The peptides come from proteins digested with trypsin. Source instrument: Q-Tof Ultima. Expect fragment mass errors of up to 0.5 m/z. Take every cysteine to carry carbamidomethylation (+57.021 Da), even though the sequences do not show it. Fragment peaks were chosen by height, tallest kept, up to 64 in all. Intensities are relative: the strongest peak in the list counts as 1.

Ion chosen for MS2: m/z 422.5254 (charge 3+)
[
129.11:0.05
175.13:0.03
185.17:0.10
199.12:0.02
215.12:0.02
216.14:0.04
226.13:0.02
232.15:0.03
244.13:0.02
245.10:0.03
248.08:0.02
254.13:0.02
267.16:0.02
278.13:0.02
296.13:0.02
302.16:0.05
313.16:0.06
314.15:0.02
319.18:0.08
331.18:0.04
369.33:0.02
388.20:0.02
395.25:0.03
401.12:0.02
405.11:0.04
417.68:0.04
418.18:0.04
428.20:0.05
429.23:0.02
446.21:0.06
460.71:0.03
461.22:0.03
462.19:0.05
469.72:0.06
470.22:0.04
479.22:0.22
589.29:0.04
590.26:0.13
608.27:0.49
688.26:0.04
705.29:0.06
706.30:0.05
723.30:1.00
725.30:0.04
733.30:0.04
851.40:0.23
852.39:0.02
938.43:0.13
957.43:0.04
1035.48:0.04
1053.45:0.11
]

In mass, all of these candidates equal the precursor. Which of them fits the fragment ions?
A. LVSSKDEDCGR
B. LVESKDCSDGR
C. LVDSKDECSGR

Which one? C, LVDSKDECSGR.

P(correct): 99%
Explained peaks:
m/z 175.13: y1 +R
m/z 232.15: y2 +G
m/z 319.18: y3 +S
m/z 479.22: y4 +C
m/z 608.27: y5 +E
m/z 723.30: y6 +D
m/z 851.40: y7 +K
m/z 938.43: y8 +S
m/z 469.72: y8(2+)
m/z 1053.45: y9 +D
m/z 215.12: y2-NH3
m/z 302.16: y3-NH3
m/z 462.19: y4-NH3
m/z 590.26: y5-H2O
m/z 705.29: y6-H2O
m/z 1035.48: y9-H2O
m/z 185.17: a2
m/z 852.39: y7 13C